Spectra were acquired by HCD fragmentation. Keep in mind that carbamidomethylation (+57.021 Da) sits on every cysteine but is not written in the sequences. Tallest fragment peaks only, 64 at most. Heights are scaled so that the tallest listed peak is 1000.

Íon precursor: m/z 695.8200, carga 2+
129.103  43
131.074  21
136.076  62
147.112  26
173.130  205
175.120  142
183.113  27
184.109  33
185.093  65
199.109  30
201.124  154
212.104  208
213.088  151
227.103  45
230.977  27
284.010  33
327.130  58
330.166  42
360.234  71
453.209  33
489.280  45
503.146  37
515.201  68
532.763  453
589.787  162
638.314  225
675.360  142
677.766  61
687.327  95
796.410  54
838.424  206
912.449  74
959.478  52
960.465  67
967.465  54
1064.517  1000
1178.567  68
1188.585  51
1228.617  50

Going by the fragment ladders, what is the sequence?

The precursor ion (m/z 695.8200, charge 2+) has a neutral mass of 1389.625 Da.

The y-ion series, read from the C-terminus, with a start of 19.018 (water plus a proton):
y1 175.120: +156.102 = R
y3 360.234: +185.114 = a gap consistent with G + K
y4 489.280: +129.046 = E
y5 675.360: +186.080 = W
y6 838.424: +163.064 = Y
y7 967.465: +129.041 = E
y8 1064.517: +97.052 = P
y9 1178.567: +114.050 = N
Between the last y ion and the whole peptide (MH+): 212.07 = a gap consistent with D + P

b series, read from the N-terminus, starting from a proton (1.007):
b2 213.088: +212.081 = a gap consistent with D + P
b3 327.130: +114.042 = N

Result: [212.081 Da]NPEYWE[185.114 Da]R, incomplete where a mass is shown.

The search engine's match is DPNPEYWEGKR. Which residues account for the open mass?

The gap of 212.081 is DP, calculated 212.080.
The gap of 185.114 is GK, calculated 185.116.
The whole peptide comes to 1389.631 Da, against 1389.625 measured.

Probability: 0.90
Marked peaks: [(136.076, "Imm-Y"), (175.120, "y1"), (184.109, "internal-PN-CO"), (185.093, "a2"), (199.109, "internal-PE-CO"), (212.104, "internal-PN"), (213.088, "b2"), (227.103, "internal-PE"), (327.130, "b3"), (360.234, "y3"), (489.280, "y4"), (532.763, "y8++"), (589.787, "y9++"), (638.314, "y10++"), (675.360, "y5"), (838.424, "y6"), (967.465, "y7"), (1064.517, "y8"), (1178.567, "y9")]